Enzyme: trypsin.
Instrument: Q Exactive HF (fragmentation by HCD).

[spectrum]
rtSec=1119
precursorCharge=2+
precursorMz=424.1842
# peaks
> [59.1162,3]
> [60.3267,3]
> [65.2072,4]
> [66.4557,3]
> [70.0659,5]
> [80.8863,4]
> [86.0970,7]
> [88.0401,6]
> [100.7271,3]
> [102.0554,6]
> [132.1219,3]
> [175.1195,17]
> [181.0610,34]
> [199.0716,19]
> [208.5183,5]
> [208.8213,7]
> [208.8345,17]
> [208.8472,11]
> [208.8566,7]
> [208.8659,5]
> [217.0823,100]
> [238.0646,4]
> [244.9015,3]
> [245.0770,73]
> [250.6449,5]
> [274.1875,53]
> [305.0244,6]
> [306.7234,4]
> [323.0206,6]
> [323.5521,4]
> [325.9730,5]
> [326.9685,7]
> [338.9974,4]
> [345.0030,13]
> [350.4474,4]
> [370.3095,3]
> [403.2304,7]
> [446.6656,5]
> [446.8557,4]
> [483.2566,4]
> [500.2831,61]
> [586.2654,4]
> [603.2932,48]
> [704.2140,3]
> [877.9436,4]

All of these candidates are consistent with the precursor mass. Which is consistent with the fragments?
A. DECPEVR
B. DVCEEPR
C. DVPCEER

DECPEVR (A). b and y ions matched to peaks: 7 for A, 1 for B and 1 for C.

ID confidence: 99%
Ions assigned:
70.07	imm. P
88.04	a1+
102.06	imm. E
175.12	y1+
217.08	a2+
245.08	b2+
250.64	y4++
274.19	y2+
403.23	y3+
483.26	y4-NH3+
500.28	y4+
586.27	y5-NH3+
603.29	y5+